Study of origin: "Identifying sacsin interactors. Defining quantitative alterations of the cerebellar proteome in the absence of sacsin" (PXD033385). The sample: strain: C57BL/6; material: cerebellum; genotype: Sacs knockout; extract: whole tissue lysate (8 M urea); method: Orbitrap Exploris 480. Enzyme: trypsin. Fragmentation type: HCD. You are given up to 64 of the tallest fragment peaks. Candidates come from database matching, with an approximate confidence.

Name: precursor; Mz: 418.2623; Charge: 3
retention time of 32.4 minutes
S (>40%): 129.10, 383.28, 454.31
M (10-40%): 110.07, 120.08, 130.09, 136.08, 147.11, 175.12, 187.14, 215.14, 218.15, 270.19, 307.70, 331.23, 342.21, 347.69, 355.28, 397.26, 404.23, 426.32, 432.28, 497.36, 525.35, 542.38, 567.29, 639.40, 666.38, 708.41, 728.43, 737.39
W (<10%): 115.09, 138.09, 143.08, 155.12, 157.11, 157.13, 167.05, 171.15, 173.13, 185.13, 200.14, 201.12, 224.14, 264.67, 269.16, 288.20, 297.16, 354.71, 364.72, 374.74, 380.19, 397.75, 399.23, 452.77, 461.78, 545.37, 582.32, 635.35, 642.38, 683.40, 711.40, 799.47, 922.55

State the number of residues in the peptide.
The peptide has 12 residues.

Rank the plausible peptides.
RIIAANS[-18.0106]ITLAK
Estimated probability: 0.90

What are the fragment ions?
115.09: int(AA-CO) | 129.10: y1-H2O | 130.09: y1-NH3 | 143.08: int(AA) | 147.11: y1 | 157.13: int(IA-CO) | 185.13: int(IA) | 187.14: int(IT-CO) | 200.14: y2-H2O | 201.12: y2-NH3 | 215.14: int(IT) | 218.15: y2 | 264.67: y5-NH3^2 | 270.19: b2 | 297.16: int(NS[-18.0106]I) | 307.70: y6^2 | 331.23: y3 | 354.71: b7^2 | 355.28: a3 | 364.72: y7^2 | 383.28: b3 | 426.32: a4 | 432.28: y4 | 452.77: b9-H2O^2 | 454.31: b4 | 461.78: b9^2 | 497.36: a5 | 525.35: b5 | 545.37: y5 | 639.40: b6 | 708.41: b7 | 711.40: y7-NH3 | 728.43: y7 | 799.47: y8 | 922.55: b9

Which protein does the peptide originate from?
Inositol monophosphatase 1 (Impa1, O55023, Mus musculus), residues 249 to 260.

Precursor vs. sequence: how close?
That is an error of -1.0 ppm, since the calculated m/z is 418.2627.

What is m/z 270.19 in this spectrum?
At m/z 270.19: b2, corresponding to the first 2 residues (RI), charge 1+.

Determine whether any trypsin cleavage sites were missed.
Yes: after R1 (1 in all).